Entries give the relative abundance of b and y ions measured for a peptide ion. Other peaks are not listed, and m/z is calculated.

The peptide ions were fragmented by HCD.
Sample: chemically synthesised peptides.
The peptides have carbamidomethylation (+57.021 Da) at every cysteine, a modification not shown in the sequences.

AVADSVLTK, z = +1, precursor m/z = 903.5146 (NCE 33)
147.11	234	y1
171.11	410	b2
242.15	156	b3
248.16	535	y2
357.18	396	b4
361.24	999	y3
444.21	888	b5
460.31	276	y4
543.28	485	b6
547.34	469	y5
656.36	120	b7
662.37	192	y6
733.41	255	y7
757.41	67	b8
832.48	24	y8

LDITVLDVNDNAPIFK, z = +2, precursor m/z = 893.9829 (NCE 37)
147.11	79	y1
229.12	391	b2
294.18	521	y2
342.20	174	b3
407.27	39	y3
443.25	162	b4
504.32	999	y4
542.32	65	b5
575.36	140	y5
689.40	90	y6
804.43	46	y7
918.47	83	y8
1017.54	62	y9
1132.56	92	y10
1245.65	100	y11
1344.72	25	y12
1445.76	14	y13

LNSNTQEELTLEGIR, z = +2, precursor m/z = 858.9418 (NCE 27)
175.12	277	y1
228.13	623	b2
288.20	68	y2
315.17	218	b3
345.22	749	y3
429.21	143	b4
474.27	612	y4
530.26	180	b5
587.35	523	y5
594.32	30	y10(2+)
644.84	85	y11(2+)
658.32	93	b6
688.40	991	y6
701.86	28	y12(2+)
745.38	125	y13(2+)
787.36	71	b7
801.48	662	y7
916.40	77	b8
930.53	793	y8
1029.48	51	b9
1059.57	999	y9
1130.53	31	b10
1187.63	673	y10
1243.62	19	b11
1288.67	465	y11
1372.66	26	b12
1402.72	225	y12
1429.68	14	b13
1489.75	338	y13
1542.76	10	b14
1603.79	13	y14

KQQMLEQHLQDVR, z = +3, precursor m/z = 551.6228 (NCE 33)
175.12	147	y1
195.11	23	y3(2+)
257.16	76	b2
274.19	999	y2
315.18	3	b5(2+)
315.68	4	y5(2+)
379.70	4	b6(2+)
384.21	65	y6(2+)
385.22	26	b3
389.21	50	y3
443.73	2	b7(2+)
448.24	16	y7(2+)
512.26	53	b8(2+)
512.76	44	y8(2+)
516.26	22	b4
517.27	149	y4
568.80	12	b9(2+)
569.30	44	y9(2+)
629.34	21	b5
630.36	180	y5
632.83	8	b10(2+)
634.82	37	y10(2+)
690.34	121	b11(2+)
698.85	19	y11(2+)
758.39	27	b6
762.88	15	y12(2+)
767.42	86	y6
886.45	34	b7
895.47	35	y7
1023.50	5	b8
1024.52	37	y8
1137.60	21	y9
1268.64	3	y10

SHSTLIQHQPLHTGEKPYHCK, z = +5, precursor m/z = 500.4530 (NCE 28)
147.11	165	y1
225.10	789	b2
307.14	223	y2
352.66	249	y5(2+)
419.53	166	y10(3+)
444.20	182	y3
452.74	100	b8(2+)
460.58	101	b12(3+)
489.58	229	y12(3+)
494.26	530	b13(3+)
509.74	336	y8(2+)
516.76	403	b9(2+)
526.26	830	b5
560.27	800	y9(2+)
565.29	219	b10(2+)
577.95	999	y14(3+)
620.64	169	y15(3+)
621.83	215	b11(2+)
628.80	328	y10(2+)
639.35	299	b6
658.33	250	y16(3+)
696.03	215	y17(3+)
704.32	261	y5
733.86	325	y12(2+)

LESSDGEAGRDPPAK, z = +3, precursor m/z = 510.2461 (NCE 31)
147.11	43	y1
218.15	7	y2
243.13	306	b2
315.20	49	y3
330.17	22	b3
406.22	25	y8(2+)
412.26	999	y4
499.26	92	y10(2+)
501.73	4	b10(2+)
532.22	4	b5
556.77	45	y11(2+)
559.24	9	b11(2+)
600.29	72	y12(2+)
643.80	668	y13(2+)
708.32	211	y14(2+)
740.40	20	y7
789.33	16	b8
811.44	26	y8
940.48	5	y9
997.51	13	y10
1112.53	10	y11

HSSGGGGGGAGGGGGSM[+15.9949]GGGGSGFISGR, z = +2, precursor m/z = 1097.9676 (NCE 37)
175.12	215	y1
225.10	999	b2
232.14	248	y2
319.17	446	y3
426.17	77	b5
432.26	199	y4
483.19	125	b6
540.22	120	b7
579.32	99	y5
597.24	87	b8
636.35	225	y6
654.26	173	b9
725.30	154	b10
780.40	110	y8
782.32	80	b11
837.42	121	y9
839.34	115	b12
894.44	173	y10
951.46	372	y11
1098.50	249	y12

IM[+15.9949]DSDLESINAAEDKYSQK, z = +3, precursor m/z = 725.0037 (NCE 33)
147.11	308	y1
261.13	529	b2
275.17	107	y2
327.18	17	y5(2+)
362.20	478	y3
376.15	247	b3
384.70	25	y6(2+)
449.22	28	y7(2+)
463.19	92	b4
484.74	204	y8(2+)
520.26	148	y9(2+)
525.27	476	y4
577.28	343	y10(2+)
578.21	445	b5
633.82	99	y11(2+)
653.36	467	y5
677.34	286	y12(2+)
691.30	190	b6
741.86	252	y13(2+)
768.39	390	y6
798.40	217	y14(2+)
820.34	180	b7
855.91	149	y15(2+)
897.43	582	y7
899.43	308	y16(2+)
907.37	214	b8
956.94	428	y17(2+)
968.47	866	y8
1030.46	188	y18(2+)
1039.51	577	y9
1153.55	999	y10
1266.63	179	y11
1353.66	311	y12
1482.71	130	y13

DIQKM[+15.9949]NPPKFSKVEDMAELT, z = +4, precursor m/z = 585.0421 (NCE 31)
120.07	999	y1
229.12	125	b2
233.15	105	y2
357.18	34	b3
485.27	34	b4
518.26	31	y9(2+)
553.62	40	b14(3+)
591.97	95	b15(3+)
632.31	31	b5
635.65	81	b16(3+)
651.83	29	b11(2+)
659.33	112	b17(3+)
702.34	263	b18(3+)
703.68	30	y18(3+)
715.88	50	b12(2+)
740.03	53	b19(3+)
746.35	138	b6
765.41	61	b13(2+)
829.93	81	b14(2+)
887.45	50	b15(2+)
988.48	37	b17(2+)
1053.01	57	b18(2+)

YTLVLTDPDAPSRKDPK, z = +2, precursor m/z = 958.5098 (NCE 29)
147.11	53	y1
244.17	999	y2
265.12	122	b2
359.19	30	y3
378.20	231	b3
449.76	16	y8(2+)
477.27	287	b4
487.29	16	y4
555.80	97	y10(2+)
590.35	106	b5
613.31	12	y11(2+)
643.39	16	y5
663.84	29	y12(2+)
691.40	40	b6
720.38	98	y13(2+)
769.91	95	y14(2+)
806.43	157	b7
826.45	79	y15(2+)
827.47	98	y7
836.93	462	b15(2+)
876.98	30	y16(2+)
885.46	17	b16(2+)
898.51	374	y8
1013.54	19	y9
1018.51	38	b9
1110.59	956	y10
1225.62	163	y11
1326.66	275	y12
1439.75	213	y13
1538.82	41	y14
1557.83	31	b14
1651.90	14	y15
1672.85	387	b15

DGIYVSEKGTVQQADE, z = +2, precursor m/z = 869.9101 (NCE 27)
148.06	361	y1
263.09	319	y2
286.14	999	b3
334.12	198	y3
449.20	811	b4
462.18	356	y4
548.27	314	b5
590.24	283	y5
703.35	231	b13(2+)
738.87	208	b14(2+)
796.38	498	b15(2+)
812.40	840	y15(2+)
847.38	246	y8
975.47	149	y9
1149.58	228	b11
1191.55	722	y11
1290.62	165	y12

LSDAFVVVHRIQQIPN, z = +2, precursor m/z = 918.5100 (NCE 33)
133.06	51	y1
201.12	57	b2
230.11	999	y2
316.15	220	b3
343.20	77	y3
387.19	198	b4
534.26	189	b5
562.81	90	b10(2+)
633.32	151	b6
683.39	321	b12(2+)
725.42	41	y12(2+)
732.39	97	b7
747.41	969	b13(2+)
803.96	362	b14(2+)
831.46	37	b8
852.48	45	b15(2+)
868.50	143	y7
968.52	51	b9
1005.56	390	y8
1104.63	353	y9
1124.62	71	b10
1203.70	467	y10
1237.71	51	b11
1302.76	215	y11
1365.76	84	b12
1449.83	92	y12
1493.82	99	b13
1606.91	159	b14

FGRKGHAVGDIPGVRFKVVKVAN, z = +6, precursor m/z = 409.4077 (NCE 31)
133.06	155	y1
204.10	38	y2
205.10	9	b2
228.46	23	b6(3+)
252.14	24	b7(3+)
265.67	6	y5(2+)
285.16	15	b8(3+)
303.17	21	y3
304.17	82	b9(3+)
315.20	7	y6(2+)
342.19	301	b6(2+)
342.51	96	b10(3+)
361.20	19	b3
377.71	495	b7(2+)
379.25	33	y7(2+)
427.24	155	b8(2+)
431.26	77	y4
438.61	270	y12(3+)
455.75	90	b9(2+)
476.30	5	y13(3+)
489.29	10	b4
513.27	999	b10(2+)
516.62	4	b15(3+)
530.33	83	y5
530.83	8	y9(2+)
533.65	4	y15(3+)
546.31	14	b5
569.81	86	b11(2+)
580.37	14	y10(2+)
608.34	10	b17(3+)
608.88	76	y11(2+)
629.40	9	y6
641.37	4	b18(3+)
657.41	141	y12(2+)
683.37	23	b6
713.95	6	y13(2+)
754.41	10	b7
757.49	6	y7
799.97	4	y15(2+)
1025.53	11	b10